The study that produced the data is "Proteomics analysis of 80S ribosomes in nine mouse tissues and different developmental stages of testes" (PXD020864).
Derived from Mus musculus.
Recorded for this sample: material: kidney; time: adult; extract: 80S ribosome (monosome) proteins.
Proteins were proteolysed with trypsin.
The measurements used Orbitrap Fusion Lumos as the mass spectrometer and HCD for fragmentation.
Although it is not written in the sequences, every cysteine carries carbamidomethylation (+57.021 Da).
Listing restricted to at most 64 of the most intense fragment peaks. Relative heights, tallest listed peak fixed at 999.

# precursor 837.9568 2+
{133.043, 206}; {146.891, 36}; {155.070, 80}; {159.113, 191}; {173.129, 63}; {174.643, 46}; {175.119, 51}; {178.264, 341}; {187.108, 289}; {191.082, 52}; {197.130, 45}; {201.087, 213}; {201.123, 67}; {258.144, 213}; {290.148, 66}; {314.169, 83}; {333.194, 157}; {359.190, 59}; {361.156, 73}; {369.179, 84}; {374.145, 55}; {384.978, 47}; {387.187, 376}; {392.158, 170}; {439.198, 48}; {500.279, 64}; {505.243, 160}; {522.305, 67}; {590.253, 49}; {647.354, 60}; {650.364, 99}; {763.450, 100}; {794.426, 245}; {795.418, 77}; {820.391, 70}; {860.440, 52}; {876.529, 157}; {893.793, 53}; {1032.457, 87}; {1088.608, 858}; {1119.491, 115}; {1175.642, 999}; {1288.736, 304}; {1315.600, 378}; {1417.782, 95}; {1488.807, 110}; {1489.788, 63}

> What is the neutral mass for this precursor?
From (m/z − 1.00728) × 2 we get 1673.899 Da.

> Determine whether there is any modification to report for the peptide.
None to report.

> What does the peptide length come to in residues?
15 residues in total.

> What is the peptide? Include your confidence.
- SVAEISPDLIQFSRL [99%]

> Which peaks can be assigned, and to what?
[(159.11, "a2"), (173.13, "IS-CO internal"), (187.11, "b2"), (201.09, "AE internal"), (201.12, "IS internal"), (258.14, "b3"), (314.17, "AEI internal"), (369.18, "b4-H2O"), (387.19, "b4"), (500.28, "b5"), (522.31, "y4"), (650.36, "y5"), (763.45, "y6"), (794.43, "y14++"), (876.53, "y7"), (1088.61, "y9"), (1175.64, "y10"), (1288.74, "y11"), (1417.78, "y12"), (1488.81, "y13")]